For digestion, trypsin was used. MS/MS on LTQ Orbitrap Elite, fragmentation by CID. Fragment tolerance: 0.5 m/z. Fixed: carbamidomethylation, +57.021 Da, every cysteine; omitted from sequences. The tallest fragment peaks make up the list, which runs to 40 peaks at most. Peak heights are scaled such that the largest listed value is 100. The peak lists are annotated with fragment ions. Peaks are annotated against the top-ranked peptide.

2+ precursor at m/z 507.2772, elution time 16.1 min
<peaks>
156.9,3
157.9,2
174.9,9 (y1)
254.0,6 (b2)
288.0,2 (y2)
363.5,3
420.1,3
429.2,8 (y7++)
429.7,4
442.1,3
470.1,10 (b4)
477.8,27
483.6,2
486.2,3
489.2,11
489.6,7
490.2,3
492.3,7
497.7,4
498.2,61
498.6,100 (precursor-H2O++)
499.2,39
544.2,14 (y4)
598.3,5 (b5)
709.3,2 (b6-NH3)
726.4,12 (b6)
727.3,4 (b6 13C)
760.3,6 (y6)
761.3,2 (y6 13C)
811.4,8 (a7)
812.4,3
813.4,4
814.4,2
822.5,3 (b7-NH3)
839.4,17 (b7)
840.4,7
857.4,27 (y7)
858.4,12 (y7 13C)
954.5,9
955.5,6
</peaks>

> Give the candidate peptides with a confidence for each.
RPSEQQIR
Probability correct: 99%